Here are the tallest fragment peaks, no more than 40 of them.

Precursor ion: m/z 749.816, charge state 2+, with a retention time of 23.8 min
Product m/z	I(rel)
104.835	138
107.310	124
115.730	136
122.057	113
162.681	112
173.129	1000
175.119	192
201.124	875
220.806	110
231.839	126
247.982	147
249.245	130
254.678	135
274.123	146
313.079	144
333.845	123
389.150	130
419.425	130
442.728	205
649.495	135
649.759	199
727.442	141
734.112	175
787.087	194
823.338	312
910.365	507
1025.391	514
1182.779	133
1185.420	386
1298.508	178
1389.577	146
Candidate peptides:
1) TVIC(cam)DSC(cam)GQTSDR | 99%
Chemical formula: C56H95N19O25S2; Monoisotopic mass: 1497.6188 Da; Share of listed intensity explained: 61%; Bond coverage: 6 of 12; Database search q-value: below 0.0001; Protein's organism: Dicentrarchus labrax; Neutral mass: 1497.617 Da; Residues whose order the peaks leave open: T1-V2, C7-D12
Labelled peaks: 173.129 -> a2; 201.124 -> b2; 1025.391 -> y9; 910.365 -> y8; 1185.420 -> y10; 823.338 -> y7; 649.759 -> y11 2+; 175.119 -> y1; 1298.508 -> y11; 274.123 -> int(IC(cam)); 389.150 -> int(IC(cam)D)

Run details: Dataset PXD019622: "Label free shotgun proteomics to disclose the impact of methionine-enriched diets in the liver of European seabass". In terms of species, the sample is from Dicentrarchus labrax. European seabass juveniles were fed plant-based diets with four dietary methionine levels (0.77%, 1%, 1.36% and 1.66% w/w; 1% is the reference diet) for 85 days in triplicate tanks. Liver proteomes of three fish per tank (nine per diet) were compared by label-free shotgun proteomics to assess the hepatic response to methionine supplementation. Sample conditions: material: liver; time: 85 days of feeding. For digestion, trypsin was used. The measurements were made on Q Exactive.